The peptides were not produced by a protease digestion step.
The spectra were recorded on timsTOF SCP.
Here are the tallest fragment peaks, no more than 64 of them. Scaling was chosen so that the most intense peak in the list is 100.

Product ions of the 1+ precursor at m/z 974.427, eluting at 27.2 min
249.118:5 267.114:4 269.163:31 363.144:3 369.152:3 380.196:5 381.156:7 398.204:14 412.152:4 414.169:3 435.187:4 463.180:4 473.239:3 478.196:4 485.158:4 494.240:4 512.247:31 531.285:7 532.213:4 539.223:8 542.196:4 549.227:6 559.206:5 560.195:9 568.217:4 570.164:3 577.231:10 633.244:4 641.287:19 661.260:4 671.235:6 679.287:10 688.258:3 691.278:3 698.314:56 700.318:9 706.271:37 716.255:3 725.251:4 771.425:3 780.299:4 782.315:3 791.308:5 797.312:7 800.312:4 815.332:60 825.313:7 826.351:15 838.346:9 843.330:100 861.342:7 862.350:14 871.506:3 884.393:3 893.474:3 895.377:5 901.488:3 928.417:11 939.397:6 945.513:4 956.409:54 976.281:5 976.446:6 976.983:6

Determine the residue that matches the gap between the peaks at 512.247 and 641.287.
Subtraction gives 129.040, which matches the residue mass of glutamate (E) (129.043).

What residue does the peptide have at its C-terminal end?
Leucine or isoleucine (L/I).

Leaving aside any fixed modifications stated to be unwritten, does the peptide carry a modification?
None.

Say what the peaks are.
269.163 → y2 +HL
398.204 → y3 +E
512.247 → y4 +N
641.287 → y5 +E
698.314 → y6 +G
463.180 → b4
577.231 → b5 +N
706.271 → b6 +E
843.330 → b7 +H
380.196 → y3-H2O
494.240 → y4-H2O
560.195 → b5-NH3
688.258 → b6-H2O
825.313 → b7-H2O
435.187 → a4
549.227 → a5
815.332 → a7
956.409 → precursor-H2O
267.114 → internal-EH
363.144 → internal-NEH-H2O
381.156 → internal-NEH

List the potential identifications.
FEGENEHL (confidence 99%)